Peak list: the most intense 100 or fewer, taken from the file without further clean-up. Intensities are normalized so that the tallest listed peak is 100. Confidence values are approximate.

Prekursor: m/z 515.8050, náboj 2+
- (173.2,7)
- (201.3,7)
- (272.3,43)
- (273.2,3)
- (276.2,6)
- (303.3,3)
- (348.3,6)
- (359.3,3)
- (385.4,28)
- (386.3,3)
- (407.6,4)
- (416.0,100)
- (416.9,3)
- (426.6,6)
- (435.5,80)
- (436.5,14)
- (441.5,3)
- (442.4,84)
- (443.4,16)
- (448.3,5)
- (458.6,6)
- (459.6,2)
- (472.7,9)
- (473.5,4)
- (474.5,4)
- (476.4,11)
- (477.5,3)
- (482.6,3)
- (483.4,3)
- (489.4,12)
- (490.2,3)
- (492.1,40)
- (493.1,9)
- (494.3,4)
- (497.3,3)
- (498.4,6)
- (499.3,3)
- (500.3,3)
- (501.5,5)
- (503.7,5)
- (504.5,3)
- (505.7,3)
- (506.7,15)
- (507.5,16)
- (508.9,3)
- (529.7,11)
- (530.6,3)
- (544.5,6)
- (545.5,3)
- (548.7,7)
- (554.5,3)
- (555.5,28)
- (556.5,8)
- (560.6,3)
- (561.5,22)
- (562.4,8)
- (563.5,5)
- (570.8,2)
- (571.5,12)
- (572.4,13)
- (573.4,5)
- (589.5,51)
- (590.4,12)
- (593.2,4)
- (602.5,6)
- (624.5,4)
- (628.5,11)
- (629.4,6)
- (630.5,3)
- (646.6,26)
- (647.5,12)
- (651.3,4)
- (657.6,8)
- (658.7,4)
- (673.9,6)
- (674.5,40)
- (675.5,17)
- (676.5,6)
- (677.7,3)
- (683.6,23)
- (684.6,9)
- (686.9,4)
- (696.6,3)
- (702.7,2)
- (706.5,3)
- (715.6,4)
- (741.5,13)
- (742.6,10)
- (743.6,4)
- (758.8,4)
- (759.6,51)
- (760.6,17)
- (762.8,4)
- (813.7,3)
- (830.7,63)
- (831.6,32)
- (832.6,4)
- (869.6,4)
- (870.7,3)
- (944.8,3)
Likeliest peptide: SIFQLGLPR
ID confidence: 0.99
PTMs: none | Molecular formula: C48H79N13O12 | Backbone bonds with an ion: 6 of 8 | Observed mass: 1029.595 Da | Residues whose order the peaks leave open: S1-I2, P8-R9
Ions assigned: b2 at 201.3, y2 at 272.3, b3 at 348.3, y3 at 385.4, y3 13C at 386.3, y7(2+) at 416.0, y4 at 442.4, y4 13C at 443.4, b4 at 476.4, b4 13C at 477.5, y5 at 555.5, y5 13C at 556.5, a5 at 561.5, b5-H2O at 571.5, b5-NH3 at 572.4, b5-NH3 13C at 573.4, b5 at 589.5, b5 13C at 590.4, b6-H2O at 628.5, b6 at 646.6, b6 13C at 647.5, y6 at 683.6, y6 13C at 684.6, b7-H2O at 741.5, b7 at 759.6, b7 13C at 760.6, y7 at 830.7, y7 13C at 831.6

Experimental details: The origin of the sample is Selaginella moellendorffii. Sample details: run type: fraction series; material: green tissue; extract: native protein extract, size exclusion chromatography; fraction: SEC fraction 26. Protein cleavage by trypsin. Mass spectrometer: Orbitrap Fusion Lumos. The fragment scans are low resolution (about ±0.5 m/z).